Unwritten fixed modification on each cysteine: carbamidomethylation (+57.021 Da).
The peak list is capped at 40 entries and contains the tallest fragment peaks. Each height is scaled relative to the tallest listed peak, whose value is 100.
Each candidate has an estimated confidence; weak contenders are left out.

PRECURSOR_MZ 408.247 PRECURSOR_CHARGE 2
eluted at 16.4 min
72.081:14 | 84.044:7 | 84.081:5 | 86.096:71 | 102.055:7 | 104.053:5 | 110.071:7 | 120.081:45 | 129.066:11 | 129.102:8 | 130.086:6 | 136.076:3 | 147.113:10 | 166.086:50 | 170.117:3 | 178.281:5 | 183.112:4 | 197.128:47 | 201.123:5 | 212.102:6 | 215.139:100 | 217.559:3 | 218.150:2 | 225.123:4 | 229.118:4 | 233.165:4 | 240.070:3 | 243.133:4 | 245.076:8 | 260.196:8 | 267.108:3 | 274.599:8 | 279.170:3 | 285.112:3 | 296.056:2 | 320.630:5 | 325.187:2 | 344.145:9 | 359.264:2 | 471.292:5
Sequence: unknown
Neutral mass: 814.479 Da

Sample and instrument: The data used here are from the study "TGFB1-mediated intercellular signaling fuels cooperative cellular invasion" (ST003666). The sample under study is from Homo sapiens. Sample conditions: material: conditioned medium; strain: leader subpopulation. Digested with trypsin. Instrument: Thermo Orbitrap Fusion Lumos Tribrid; fragmentation: HCD.